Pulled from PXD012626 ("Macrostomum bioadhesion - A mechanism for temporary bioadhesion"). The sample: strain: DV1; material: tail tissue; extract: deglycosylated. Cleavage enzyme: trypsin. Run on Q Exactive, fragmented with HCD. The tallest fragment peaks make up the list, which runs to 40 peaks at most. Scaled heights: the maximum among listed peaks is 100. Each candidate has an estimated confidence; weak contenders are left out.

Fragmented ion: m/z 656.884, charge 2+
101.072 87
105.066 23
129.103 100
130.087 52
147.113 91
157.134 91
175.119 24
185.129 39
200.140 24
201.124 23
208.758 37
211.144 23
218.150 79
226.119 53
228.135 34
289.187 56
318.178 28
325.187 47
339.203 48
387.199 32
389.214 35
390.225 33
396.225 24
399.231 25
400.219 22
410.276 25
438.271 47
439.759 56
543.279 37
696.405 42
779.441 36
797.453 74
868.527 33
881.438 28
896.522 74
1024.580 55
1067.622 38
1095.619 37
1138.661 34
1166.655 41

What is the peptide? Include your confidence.
(+42.01)-TSRPIVTVQAAK, 0.99

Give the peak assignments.
  101.072 immonium Q
  129.103 y1-H2O
  130.087 y1-NH3
  147.113 y1
  200.140 y2-H2O
  201.124 y2-NH3
  211.144 int. PI
  218.150 y2
  228.135 int. VQ
  289.187 y3
  387.199 b3
  390.225 b7-H2O++
  399.231 b7++
  400.219 y4-NH3
  439.759 b8-H2O++
  696.405 b6
  779.441 b7-H2O
  797.453 b7
  868.527 a8
  896.522 b8
  1024.580 b9
  1067.622 a10
  1095.619 b10
  1138.661 a11
  1166.655 b11

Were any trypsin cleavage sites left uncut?
No missed cleavages.

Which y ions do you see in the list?
y1, y2 and y3.

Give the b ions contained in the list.
b3, b6, b7, b8, b9, b10 and b11.

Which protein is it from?
Ribos_L4_asso_C domain-containing protein (A0A1I8GJQ0), residues 2 to 13; it is shared, with other genes numbering 1.